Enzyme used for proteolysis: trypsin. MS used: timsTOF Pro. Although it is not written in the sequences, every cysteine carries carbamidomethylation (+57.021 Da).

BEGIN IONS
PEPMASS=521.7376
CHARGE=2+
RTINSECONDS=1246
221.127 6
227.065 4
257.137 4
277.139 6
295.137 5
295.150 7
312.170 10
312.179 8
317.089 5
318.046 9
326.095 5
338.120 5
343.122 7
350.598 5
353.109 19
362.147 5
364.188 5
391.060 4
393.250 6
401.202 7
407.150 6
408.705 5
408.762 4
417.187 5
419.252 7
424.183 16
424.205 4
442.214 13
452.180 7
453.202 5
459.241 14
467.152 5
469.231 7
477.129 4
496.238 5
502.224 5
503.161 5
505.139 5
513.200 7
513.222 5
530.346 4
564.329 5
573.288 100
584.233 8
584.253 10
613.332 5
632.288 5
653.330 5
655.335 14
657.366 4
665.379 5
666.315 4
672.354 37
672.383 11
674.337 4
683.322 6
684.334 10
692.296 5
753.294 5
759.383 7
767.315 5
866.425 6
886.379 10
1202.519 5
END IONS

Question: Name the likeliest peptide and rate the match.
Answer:
1. (pyro)-QDGSVNFHR (0.99)

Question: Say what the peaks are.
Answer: 227.065: b2; 295.150: y2-NH3; 312.179: y2; 353.109: b4-H2O; 408.705: y7(2+); 442.214: y3-NH3; 452.180: b5-H2O; 459.241: y3; 513.222: parent-NH3(2+); 573.288: y4; 584.233: b6; 655.335: y5-NH3; 672.354: y5; 759.383: y6

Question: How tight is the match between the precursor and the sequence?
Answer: The m/z should be 521.7387 in theory, so the error is -2.1 ppm.